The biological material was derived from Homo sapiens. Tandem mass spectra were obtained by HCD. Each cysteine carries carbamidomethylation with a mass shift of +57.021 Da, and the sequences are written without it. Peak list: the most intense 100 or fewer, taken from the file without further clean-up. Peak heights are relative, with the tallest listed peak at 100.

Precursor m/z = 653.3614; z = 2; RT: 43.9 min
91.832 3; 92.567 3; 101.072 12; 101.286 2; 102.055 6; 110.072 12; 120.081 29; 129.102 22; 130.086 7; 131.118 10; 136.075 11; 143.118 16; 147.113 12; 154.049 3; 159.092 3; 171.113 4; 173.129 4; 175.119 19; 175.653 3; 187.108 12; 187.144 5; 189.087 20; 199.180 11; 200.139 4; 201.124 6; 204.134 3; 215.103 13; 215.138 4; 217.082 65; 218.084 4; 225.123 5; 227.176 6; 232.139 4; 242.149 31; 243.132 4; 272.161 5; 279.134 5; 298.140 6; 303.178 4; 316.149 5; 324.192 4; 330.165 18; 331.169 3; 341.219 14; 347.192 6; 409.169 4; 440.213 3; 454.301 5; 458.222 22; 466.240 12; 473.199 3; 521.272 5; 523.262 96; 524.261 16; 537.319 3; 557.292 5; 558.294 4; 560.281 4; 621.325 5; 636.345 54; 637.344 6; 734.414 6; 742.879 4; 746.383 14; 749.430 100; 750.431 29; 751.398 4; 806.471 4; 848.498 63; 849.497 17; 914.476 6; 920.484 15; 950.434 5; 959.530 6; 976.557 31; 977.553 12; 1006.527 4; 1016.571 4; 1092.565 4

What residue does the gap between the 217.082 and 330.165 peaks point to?
The spacing comes out at 113.083. That corresponds to leucine or isoleucine (L/I), residue mass 113.084.

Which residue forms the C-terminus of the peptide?
It is arginine (R).

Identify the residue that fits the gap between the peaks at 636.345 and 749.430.
Gap 113.085: leucine or isoleucine (L/I), residue mass 113.084.

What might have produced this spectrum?
SELQVLLGYAGR
Confidence: 99%

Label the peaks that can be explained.
101.072 (immonium Q); 102.055 (immonium E); 136.075 (immonium Y); 143.118 (LG-CO internal); 171.113 (LG internal); 175.119 (y(1)); 189.087 (a(2)); 199.180 (LL-CO internal); 215.138 (EL-CO internal); 217.082 (b(2)); 218.084 (b(2) isotope); 225.123 (EL-H2O internal); 227.176 (LL internal); 232.139 (y(2)); 242.149 (LQ internal); 243.132 (EL internal); 303.178 (y(3)); 330.165 (b(3)); 331.169 (b(3) isotope); 341.219 (LQV internal); 440.213 (b(4)-H2O); 454.301 (LQVL internal); 458.222 (b(4)); 466.240 (y(4)); 523.262 (y(5)); 524.261 (y(5) isotope); 557.292 (b(5)); 558.294 (b(5) isotope); 636.345 (y(6)); 637.344 (y(6) isotope); 749.430 (y(7)); 750.431 (y(7) isotope); 848.498 (y(8)); 849.497 (y(8) isotope); 959.530 (y(9)-NH3); 976.557 (y(9)); 977.553 (y(9) isotope)

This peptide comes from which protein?
E3 SUMO-protein ligase PIAS1 (PIAS1, O75925), residues 17 to 28.

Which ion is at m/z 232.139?
The peak at m/z 232.139 is assigned to y(2), which represents the last 2 residues (GR), charge 1+.